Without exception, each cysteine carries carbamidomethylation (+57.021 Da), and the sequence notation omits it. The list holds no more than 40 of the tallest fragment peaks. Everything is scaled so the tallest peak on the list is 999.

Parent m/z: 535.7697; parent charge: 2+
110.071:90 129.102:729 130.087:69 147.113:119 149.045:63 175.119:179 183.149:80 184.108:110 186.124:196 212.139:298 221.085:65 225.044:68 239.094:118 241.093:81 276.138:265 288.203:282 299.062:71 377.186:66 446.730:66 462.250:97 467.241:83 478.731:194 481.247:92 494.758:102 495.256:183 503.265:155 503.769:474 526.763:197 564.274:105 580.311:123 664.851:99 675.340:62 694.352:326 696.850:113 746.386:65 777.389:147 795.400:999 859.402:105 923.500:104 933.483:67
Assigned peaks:
175.119: y1 +R
288.203: y2 +I
580.311: y4 +YE
694.352: y5 +N
795.400: y6 +T
923.500: y7 +K
462.250: y7 2+
276.138: b2 +M(+15.99)K
377.186: b3 +T
777.389: y6-H2O
212.139: b2-CH4SO
503.769: p-CH4SO 2+
526.763: p-H2O 2+
Top candidate: M(+15.99)KTNYEIR
Probability: 99%
Next best: nothing close
Molecular formula: C45H75N13O15S
Precursor error: +2.1 ppm
Intensity explained: 52%
Bonds covered: 6 of 7
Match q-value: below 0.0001
Measured neutral mass: 1069.525 Da
Residues whose order the peaks leave open: Y5-E6

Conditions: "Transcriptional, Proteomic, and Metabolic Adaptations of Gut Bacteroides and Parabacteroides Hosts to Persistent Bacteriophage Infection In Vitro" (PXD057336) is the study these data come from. Proteolytic enzyme: trypsin. Measured on Orbitrap Exploris 480 (HCD).